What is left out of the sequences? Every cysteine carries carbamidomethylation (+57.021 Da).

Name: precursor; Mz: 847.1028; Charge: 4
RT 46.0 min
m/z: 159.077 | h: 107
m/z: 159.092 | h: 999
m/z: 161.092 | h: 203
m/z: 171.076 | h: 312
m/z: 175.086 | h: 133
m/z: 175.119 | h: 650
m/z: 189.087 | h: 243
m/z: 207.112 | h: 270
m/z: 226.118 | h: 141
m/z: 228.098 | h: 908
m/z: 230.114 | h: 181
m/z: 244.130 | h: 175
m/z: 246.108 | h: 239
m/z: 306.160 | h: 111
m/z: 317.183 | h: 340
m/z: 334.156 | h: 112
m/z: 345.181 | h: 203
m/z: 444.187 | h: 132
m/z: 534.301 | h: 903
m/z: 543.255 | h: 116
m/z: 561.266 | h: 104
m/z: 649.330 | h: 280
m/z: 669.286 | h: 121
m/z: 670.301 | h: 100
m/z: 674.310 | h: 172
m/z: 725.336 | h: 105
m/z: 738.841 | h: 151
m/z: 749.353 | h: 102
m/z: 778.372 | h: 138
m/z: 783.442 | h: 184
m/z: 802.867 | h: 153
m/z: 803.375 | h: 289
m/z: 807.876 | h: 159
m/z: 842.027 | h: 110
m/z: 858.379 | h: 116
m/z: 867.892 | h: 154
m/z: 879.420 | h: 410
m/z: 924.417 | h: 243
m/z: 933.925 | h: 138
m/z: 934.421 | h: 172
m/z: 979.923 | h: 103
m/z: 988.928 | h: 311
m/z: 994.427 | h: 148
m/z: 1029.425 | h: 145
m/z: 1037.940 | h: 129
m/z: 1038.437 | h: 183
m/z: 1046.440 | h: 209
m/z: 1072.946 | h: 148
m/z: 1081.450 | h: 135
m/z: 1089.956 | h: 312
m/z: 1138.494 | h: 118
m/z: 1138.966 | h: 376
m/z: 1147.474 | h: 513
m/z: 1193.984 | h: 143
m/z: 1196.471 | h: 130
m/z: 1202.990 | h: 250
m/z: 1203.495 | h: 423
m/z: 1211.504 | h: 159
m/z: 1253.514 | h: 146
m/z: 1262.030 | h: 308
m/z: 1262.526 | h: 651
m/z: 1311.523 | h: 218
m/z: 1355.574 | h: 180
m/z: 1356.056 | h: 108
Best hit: STGVSFWTQDSDENEQERQS(+79.97)DTEDGSSKR 98%
Chemical formula: C132H202N41O62P; Monoisotopic mass: 3384.3652 Da; Explained intensity: 74%; Bond coverage: 11 of 28; Protein: Protein phosphatase 1 regulatory subunit 12A (Ppp1r12a, Q9DBR7); Organism: Mus musculus; Measured neutral mass: 3384.382 Da; Residues the ladder does not order: S1-T2, S5-D10, S11-D12, E13-S20, G25-K28
Identified fragments: 159.077 = internal TG; 159.092 = imm. W; 161.092 = a2+; 171.076 = b2-H2O+; 175.119 = y1+; 189.087 = b2+; 226.118 = internal GVS-H2O; 228.098 = b3-H2O+; 230.114 = internal TQ; 244.130 = internal GVS; 246.108 = b3+; 306.160 = internal FW-CO; 317.183 = a4+; 334.156 = internal FW; 345.181 = b4+; 534.301 = y5+; 543.255 = internal EQER; 561.266 = b6-H2O+; 649.330 = y6+; 674.310 = y12-H3PO4++; 738.841 = y13-H3PO4++; 778.372 = y7+; 802.867 = y14-H3PO4++; 803.375 = y14-H3PO4++ isotope; 879.420 = y8+; 924.417 = y16-H3PO4++; 988.928 = y17-H3PO4++; 994.427 = y9+; 1029.425 = y17-NH3++; 1037.940 = y17++; 1038.437 = y17++ isotope; 1046.440 = y18-H3PO4++; 1089.956 = y19-H3PO4++; 1138.966 = y19++; 1147.474 = b20-H3PO4++; 1196.471 = b20++; 1211.504 = y21-H3PO4++; 1262.030 = y22-H3PO4++; 1262.526 = y22-H3PO4++ isotope

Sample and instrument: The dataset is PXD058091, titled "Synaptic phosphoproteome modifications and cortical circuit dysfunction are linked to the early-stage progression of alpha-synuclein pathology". The biological source of the sample is Mus musculus. Conditions of this sample: strain: C57; material: sensorimotor cortex homogenate; treatment: monomeric alpha-synuclein (control); time: 3 months post-injection; extract: phosphopeptide enrichment (PolyMAC). enzyme=trypsin. The spectra come from Orbitrap Fusion Lumos, and fragmentation was by HCD.